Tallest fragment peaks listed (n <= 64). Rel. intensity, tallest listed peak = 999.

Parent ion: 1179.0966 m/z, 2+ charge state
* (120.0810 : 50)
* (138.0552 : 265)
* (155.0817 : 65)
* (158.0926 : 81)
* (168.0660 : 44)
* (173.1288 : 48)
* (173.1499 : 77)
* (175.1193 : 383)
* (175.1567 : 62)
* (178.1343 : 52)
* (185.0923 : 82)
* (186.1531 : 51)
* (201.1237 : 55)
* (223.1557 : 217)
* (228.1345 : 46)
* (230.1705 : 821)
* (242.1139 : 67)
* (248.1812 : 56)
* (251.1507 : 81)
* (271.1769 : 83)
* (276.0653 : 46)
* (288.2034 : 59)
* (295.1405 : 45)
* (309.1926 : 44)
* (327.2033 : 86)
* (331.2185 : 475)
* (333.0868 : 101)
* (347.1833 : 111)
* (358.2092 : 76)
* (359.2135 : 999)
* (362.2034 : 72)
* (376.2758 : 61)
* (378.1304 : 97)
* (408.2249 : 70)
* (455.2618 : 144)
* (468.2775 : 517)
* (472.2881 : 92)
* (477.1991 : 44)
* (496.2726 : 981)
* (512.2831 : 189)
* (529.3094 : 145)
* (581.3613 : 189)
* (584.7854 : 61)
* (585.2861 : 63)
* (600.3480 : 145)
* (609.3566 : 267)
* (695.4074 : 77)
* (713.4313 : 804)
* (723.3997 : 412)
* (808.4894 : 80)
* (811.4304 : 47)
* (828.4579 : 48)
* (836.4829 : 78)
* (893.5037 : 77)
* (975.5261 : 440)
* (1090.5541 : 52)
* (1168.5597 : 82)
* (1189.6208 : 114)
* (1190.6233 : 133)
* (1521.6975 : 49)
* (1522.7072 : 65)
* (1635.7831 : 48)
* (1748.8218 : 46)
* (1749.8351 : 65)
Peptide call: [TMT6plex]-EHINLGC[Carbamidomethyl]DVDFDIAGPSIR (prob. 0.99)
Calculated mass: 2356.1684 Da
Explained intensity: 88%
Precursor neutral mass: 2356.179 Da
Peak identities: y1 175.1193, y2 288.2034, y4 472.2881, y5 529.3094, y6 600.3480, y7 713.4313, y8 828.4579, y9 975.5261, y10 1090.5541, y11 1189.6208, y14 1521.6975, y16 1748.8218, b1 359.2135, b2 496.2726, b3 609.3566, b4 723.3997, b5 836.4829, b6 893.5037, b8 1168.5597, y1-17 158.0926, y2-17 271.1769, y3-17 358.2092, y4-17 455.2618, y5-17 512.2831, y8-17 811.4304, a1 331.2185, a2 468.2775, a3 581.3613, a4 695.4074, a5 808.4894, internal-GP 155.0817, internal-SI-28 173.1288, internal-PS 185.0923, internal-SI 201.1237, internal-HI-28 223.1557, internal-IN 228.1345, internal-GPS 242.1139, internal-HI 251.1507, internal-C[Carbamidomethyl]D 276.0653, internal-GC[Carbamidomethyl]D 333.0868, internal-DFD 378.1304, internal-DVDF 477.1991, Imm-F 120.0810, tag ion 230.1705, y11 isotope 1190.6233, y14 isotope 1522.7072, y16 isotope 1749.8351

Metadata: Organism: Mus musculus. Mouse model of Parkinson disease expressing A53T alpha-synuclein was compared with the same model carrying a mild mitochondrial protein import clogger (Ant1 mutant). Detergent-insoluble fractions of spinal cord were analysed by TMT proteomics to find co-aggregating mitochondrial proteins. The sample: material: spinal cord, Triton X-100 insoluble fraction; extract: 0.5% Triton X-100 insoluble fraction. The proteins underwent trypsin digestion. Note that the instrument was Orbitrap Fusion Lumos.